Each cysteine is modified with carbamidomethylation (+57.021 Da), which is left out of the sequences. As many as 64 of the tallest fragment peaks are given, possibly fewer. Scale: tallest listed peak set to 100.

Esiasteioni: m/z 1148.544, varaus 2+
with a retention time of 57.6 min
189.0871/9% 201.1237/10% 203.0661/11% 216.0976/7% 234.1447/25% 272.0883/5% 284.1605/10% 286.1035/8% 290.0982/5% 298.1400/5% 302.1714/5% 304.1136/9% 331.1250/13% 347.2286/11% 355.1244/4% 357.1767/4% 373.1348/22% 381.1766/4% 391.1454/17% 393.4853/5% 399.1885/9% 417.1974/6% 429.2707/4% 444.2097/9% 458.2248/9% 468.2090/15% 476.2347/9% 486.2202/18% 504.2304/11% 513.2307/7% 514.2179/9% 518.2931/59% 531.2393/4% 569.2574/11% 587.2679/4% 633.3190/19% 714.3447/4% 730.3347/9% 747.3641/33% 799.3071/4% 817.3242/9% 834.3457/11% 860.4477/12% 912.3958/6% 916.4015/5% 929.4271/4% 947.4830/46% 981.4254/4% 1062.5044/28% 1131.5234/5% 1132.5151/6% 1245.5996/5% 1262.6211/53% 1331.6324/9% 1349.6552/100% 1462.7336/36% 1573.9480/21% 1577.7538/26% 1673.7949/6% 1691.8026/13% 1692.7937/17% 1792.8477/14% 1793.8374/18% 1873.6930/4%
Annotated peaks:
y2	234.1447
y3	347.2286
y5	518.2931
y6	633.3190
y7	747.3641
y8	860.4477
y9	947.4830
y10	1062.5044
y12	1262.6211
y13	1349.6552
y14	1462.7336
y15	1577.7538
y16	1691.8026
y17	1792.8477
b2	189.0871
b3	304.1136
b4	391.1454
b5	504.2304
b8	834.3457
y7-NH3	730.3347
y11-H2O	1131.5234
y11-NH3	1132.5151
y12-NH3	1245.5996
y13-H2O	1331.6324
y16-H2O	1673.7949
b3-H2O	286.1035
b4-H2O	373.1348
b5-H2O	486.2202
b6-H2O	587.2679
b8-NH3	817.3242
b9-H2O	929.4271
a5	476.2347
internal SL	201.1237
internal SD	203.0661
internal TN	216.0976
internal SDS-H2O	272.0883
internal SLT-H2O	284.1605
internal SDS	290.0982
internal SLT	302.1714
internal TND	331.1250
internal DSLT	417.1974
internal LTND	444.2097
y16+i	1692.7937
y17+i	1793.8374
Ranking: {"TSDSLTNDLSLSDSLNDGNISK": 0.99}
Formula: C92H154N26O42 | Calculated monoisotopic mass: 2295.0714 Da | Source protein: Putative p30 dbc protein (A0A3Q0KUN0) | Residues: 1009-1030 | Protein's organism: Schistosoma mansoni | Neutral mass: 2295.073 Da | Stretches of unproven order: T1-S2, L11-S12, G18-N19, S21-K22

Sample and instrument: The sample originates from Schistosoma mansoni. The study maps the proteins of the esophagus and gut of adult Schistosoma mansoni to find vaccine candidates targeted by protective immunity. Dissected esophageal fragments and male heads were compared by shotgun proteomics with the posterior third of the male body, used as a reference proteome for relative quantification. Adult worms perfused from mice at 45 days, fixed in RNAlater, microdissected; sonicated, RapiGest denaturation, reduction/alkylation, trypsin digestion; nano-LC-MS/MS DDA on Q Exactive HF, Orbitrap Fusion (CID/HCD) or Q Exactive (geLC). Experimental condition: material: esophageal fragment; time: adult, 45 days after mouse infection. Peptides were produced with trypsin as the protease.